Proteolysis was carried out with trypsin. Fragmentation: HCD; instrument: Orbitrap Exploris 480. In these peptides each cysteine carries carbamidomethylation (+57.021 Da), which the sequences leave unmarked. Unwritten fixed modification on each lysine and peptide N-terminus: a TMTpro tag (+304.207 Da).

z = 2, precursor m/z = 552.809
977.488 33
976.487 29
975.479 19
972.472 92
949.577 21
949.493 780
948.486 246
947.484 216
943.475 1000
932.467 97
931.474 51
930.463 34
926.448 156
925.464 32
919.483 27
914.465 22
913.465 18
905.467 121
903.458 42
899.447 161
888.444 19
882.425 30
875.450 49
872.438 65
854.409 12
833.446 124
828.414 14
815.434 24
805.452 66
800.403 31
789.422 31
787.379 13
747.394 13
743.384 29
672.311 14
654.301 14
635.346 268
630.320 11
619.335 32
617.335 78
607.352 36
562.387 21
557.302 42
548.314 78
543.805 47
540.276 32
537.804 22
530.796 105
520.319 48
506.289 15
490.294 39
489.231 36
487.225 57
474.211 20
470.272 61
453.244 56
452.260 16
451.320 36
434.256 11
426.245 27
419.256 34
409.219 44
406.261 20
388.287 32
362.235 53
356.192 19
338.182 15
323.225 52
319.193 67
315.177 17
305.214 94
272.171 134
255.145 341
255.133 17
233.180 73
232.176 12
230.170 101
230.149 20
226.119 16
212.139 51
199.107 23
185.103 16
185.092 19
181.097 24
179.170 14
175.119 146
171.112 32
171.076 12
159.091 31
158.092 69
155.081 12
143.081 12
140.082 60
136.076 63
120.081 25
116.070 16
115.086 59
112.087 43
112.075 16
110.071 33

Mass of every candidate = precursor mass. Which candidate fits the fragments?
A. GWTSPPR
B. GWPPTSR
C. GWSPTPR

Option: C; peptide: GWSPTPR.

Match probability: 95%
Fragment annotation:
175.12 → y1
272.17 → y2
470.27 → y4
557.30 → y5
743.38 → y6
362.24 → b1
548.31 → b2
635.35 → b3
833.45 → b5
158.09 → y1-17
255.15 → y2-17
356.19 → y3-17
452.26 → y4-18
453.24 → y4-17
540.28 → y5-17
617.34 → b3-18
815.43 → b5-18
520.32 → a2
607.35 → a3
805.45 → a5
543.81 → precursor-18^2
112.09 → imm R-17
159.09 → imm W
305.21 → tag ion